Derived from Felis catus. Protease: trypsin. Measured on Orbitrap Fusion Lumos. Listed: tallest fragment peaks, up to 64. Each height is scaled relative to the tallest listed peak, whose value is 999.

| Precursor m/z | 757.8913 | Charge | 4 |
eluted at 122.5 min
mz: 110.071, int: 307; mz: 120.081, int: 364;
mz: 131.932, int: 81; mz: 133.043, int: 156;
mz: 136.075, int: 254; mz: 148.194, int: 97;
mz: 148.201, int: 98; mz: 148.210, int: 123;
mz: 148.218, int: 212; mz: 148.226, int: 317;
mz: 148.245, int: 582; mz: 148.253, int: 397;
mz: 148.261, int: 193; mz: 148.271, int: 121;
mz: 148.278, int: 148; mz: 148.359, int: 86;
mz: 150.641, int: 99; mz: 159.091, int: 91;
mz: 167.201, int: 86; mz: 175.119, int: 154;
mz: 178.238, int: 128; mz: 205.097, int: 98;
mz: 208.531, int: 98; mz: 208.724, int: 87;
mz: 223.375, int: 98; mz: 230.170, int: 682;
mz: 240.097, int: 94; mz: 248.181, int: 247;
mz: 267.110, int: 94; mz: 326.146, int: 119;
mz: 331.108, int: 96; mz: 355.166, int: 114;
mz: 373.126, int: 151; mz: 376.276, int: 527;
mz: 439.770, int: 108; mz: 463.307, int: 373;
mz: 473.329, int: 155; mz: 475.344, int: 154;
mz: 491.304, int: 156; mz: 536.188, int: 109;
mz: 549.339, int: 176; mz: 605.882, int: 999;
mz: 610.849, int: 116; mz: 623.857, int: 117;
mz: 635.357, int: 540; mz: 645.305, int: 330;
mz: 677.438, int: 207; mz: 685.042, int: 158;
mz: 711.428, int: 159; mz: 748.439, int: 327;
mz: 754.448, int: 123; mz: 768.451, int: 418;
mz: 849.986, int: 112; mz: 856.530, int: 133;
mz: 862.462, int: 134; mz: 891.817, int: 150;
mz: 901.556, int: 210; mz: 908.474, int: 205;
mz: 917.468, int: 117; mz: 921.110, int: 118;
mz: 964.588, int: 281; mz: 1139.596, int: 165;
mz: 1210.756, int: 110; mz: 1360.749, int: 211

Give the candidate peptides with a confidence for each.
- [+229.1629]-K[+229.1629]GPDGLALPNNYC[+57.0215]DFC[+57.0215]LGDSK[+229.1629] - very high

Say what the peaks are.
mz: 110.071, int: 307 [n/a]; mz: 120.081, int: 364 [imm(F)];
mz: 131.932, int: 81 [n/a]; mz: 133.043, int: 156 [imm(C(cam))];
mz: 136.075, int: 254 [imm(Y)]; mz: 148.194, int: 97 [n/a];
mz: 148.201, int: 98 [n/a]; mz: 148.210, int: 123 [n/a];
mz: 148.218, int: 212 [n/a]; mz: 148.226, int: 317 [n/a];
mz: 148.245, int: 582 [n/a]; mz: 148.253, int: 397 [n/a];
mz: 148.261, int: 193 [n/a]; mz: 148.271, int: 121 [n/a];
mz: 148.278, int: 148 [n/a]; mz: 148.359, int: 86 [n/a];
mz: 150.641, int: 99 [n/a]; mz: 159.091, int: 91 [n/a];
mz: 167.201, int: 86 [n/a]; mz: 175.119, int: 154 [n/a];
mz: 178.238, int: 128 [n/a]; mz: 205.097, int: 98 [n/a];
mz: 208.531, int: 98 [n/a]; mz: 208.724, int: 87 [n/a];
mz: 223.375, int: 98 [n/a]; mz: 230.170, int: 682 [whole tag];
mz: 240.097, int: 94 [n/a]; mz: 248.181, int: 247 [n/a];
mz: 267.110, int: 94 [n/a]; mz: 326.146, int: 119 [internal PNN];
mz: 331.108, int: 96 [n/a]; mz: 355.166, int: 114 [n/a];
mz: 373.126, int: 151 [n/a]; mz: 376.276, int: 527 [y1];
mz: 439.770, int: 108 [n/a]; mz: 463.307, int: 373 [y2];
mz: 473.329, int: 155 [n/a]; mz: 475.344, int: 154 [n/a];
mz: 491.304, int: 156 [n/a]; mz: 536.188, int: 109 [n/a];
mz: 549.339, int: 176 [b7++]; mz: 605.882, int: 999 [b8++];
mz: 610.849, int: 116 [n/a]; mz: 623.857, int: 117 [n/a];
mz: 635.357, int: 540 [y4]; mz: 645.305, int: 330 [n/a];
mz: 677.438, int: 207 [n/a]; mz: 685.042, int: 158 [n/a];
mz: 711.428, int: 159 [b10++]; mz: 748.439, int: 327 [y5];
mz: 754.448, int: 123 [n/a]; mz: 768.451, int: 418 [b11++];
mz: 849.986, int: 112 [b12++]; mz: 856.530, int: 133 [b4];
mz: 862.462, int: 134 [n/a]; mz: 891.817, int: 150 [n/a];
mz: 901.556, int: 210 [n/a]; mz: 908.474, int: 205 [y6];
mz: 917.468, int: 117 [n/a]; mz: 921.110, int: 118 [n/a];
mz: 964.588, int: 281 [n/a]; mz: 1139.596, int: 165 [n/a];
mz: 1210.756, int: 110 [b8]; mz: 1360.749, int: 211 [n/a]

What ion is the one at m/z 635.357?
The identity of the m/z 635.357 peak is y4: the last 4 residues (GDSK), charge 1+.

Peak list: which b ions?
b4, b7, b8, b10, b11 and b12.

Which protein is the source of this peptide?
PHD-type domain-containing protein (DPF2, A0ABI8A4C2), residues 275 to 295.

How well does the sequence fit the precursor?
The theoretical value, m/z 757.8923, yields a relative error of -1.4 ppm.